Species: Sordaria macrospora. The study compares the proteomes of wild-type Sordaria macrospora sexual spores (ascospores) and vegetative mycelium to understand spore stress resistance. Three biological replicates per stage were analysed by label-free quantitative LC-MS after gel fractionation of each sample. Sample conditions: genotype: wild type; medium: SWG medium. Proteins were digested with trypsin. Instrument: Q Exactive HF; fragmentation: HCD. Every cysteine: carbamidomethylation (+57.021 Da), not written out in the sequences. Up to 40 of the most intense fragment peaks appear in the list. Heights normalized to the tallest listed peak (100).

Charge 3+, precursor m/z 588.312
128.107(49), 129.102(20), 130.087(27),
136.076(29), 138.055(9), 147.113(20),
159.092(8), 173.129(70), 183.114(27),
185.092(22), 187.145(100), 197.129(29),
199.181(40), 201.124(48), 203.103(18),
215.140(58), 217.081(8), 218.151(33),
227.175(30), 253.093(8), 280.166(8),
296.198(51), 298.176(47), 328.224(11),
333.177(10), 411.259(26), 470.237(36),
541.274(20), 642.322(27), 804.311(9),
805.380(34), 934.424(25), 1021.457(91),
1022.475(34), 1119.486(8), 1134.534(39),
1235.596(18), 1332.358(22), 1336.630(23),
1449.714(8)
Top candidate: VTILTTLSEYTAHDAK
Reliability: firm, 99%
Monoisotopic mass: 1761.9149 Da; Bond coverage: 14 of 15; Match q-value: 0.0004; Species: Sordaria macrospora; Order taken from the database: V1-T2
Matched peaks:
129.10,y1-H2O
130.09,y1-NH3
136.08,imm Y
147.11,y1
173.13,a2
183.11,b2-H2O
185.09,internal-TT-H2O
187.15,internal-TI-CO
197.13,internal-TI-H2O
199.18,internal-IL-CO
201.12,b2
203.10,internal-TT
215.14,internal-TI
217.08,internal-SE
218.15,y2
227.18,internal-IL
253.09,internal-HD
296.20,b3-H2O
328.22,internal-TIL
333.18,y3
470.24,y4
541.27,y5
642.32,y6
805.38,y7
934.42,y8
1021.46,y9
1134.53,y10
1235.60,y11
1336.63,y12
1449.71,y13